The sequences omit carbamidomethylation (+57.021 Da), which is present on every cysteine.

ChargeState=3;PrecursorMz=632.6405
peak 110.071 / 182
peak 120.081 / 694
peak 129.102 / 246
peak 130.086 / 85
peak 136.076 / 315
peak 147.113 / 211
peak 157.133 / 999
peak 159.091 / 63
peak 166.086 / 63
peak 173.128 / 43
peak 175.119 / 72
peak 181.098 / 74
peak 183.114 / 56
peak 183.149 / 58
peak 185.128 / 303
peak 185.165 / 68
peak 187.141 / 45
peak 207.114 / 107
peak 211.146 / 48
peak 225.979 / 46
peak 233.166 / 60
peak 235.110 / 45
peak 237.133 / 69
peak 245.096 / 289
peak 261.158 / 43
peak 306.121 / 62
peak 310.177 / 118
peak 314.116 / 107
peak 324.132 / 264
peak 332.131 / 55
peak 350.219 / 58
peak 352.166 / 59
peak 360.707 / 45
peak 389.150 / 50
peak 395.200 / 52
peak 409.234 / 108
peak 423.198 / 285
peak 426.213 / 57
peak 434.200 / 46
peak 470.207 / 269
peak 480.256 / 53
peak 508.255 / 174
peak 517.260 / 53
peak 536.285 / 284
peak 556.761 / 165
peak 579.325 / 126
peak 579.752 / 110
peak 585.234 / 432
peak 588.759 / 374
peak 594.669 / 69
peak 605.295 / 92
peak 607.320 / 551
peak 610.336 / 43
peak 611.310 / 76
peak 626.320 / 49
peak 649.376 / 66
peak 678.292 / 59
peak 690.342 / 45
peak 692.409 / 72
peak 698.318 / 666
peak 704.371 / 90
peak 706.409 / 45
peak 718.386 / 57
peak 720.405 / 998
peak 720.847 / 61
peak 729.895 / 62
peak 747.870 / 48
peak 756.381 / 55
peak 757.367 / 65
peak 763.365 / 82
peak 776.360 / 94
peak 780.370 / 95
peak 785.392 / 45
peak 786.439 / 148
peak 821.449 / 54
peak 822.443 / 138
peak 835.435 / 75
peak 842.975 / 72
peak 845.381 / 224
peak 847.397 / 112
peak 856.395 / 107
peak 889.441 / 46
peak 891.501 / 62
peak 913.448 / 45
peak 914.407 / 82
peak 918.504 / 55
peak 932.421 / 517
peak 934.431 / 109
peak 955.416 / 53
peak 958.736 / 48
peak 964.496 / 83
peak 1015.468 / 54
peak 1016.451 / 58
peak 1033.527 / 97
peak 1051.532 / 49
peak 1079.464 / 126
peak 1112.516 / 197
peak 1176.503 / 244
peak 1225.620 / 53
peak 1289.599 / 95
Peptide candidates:
#1 AIADHVLPM(ox)SFLDCYK 99%
Molecular formula: C85H130N20O25S2
Bond coverage: 13 of 15
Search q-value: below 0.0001
Observed mass: 1894.900 Da
Residues whose order the peaks leave open: A1-I2, A3-D4
Peak assignments: [(110.071, "H immonium"), (120.081, "F immonium"), (129.102, "y1-H2O"), (130.086, "y1-NH3"), (136.076, "Y immonium"), (147.113, "y1"), (157.133, "a2"), (183.149, "internal LP-CO"), (185.128, "b2"), (207.114, "internal SF-CO"), (211.146, "internal LP"), (235.110, "internal SF"), (237.133, "internal HV"), (245.096, "internal PM(ox)"), (310.177, "y2"), (314.116, "internal PM(ox)S-H2O"), (324.132, "internal ADH"), (332.131, "internal PM(ox)S"), (350.219, "internal HVL"), (360.707, "b7(2+)"), (389.150, "internal LDC"), (409.234, "b8(2+)"), (423.198, "y6(2+)"), (470.207, "y3"), (480.256, "a5"), (508.255, "b5"), (517.260, "b10-H2O(2+)"), (556.761, "y9-CH4SO(2+)"), (579.325, "a6"), (579.752, "y9-H2O(2+)"), (585.234, "y4"), (588.759, "y9(2+)"), (607.320, "b6"), (611.310, "p-CH4SO(3+)"), (692.409, "a7"), (698.318, "y5"), (720.405, "b7"), (763.365, "y12(2+)"), (845.381, "y6"), (847.397, "y14-H2O(2+)"), (856.395, "y14(2+)"), (914.407, "y7-H2O"), (932.421, "y7"), (964.496, "b9"), (1033.527, "b10-H2O"), (1051.532, "b10"), (1079.464, "y8"), (1112.516, "y9-CH4SO"), (1176.503, "y9"), (1289.599, "y10")]

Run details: organism=Scophthalmus maximus. Sample conditions: material: liver lipid droplets; time: 48 hours post-injection; treatment: PBS injection (control). The proteins underwent trypsin digestion. Spectra from Q Exactive HF, fragmentation method HCD.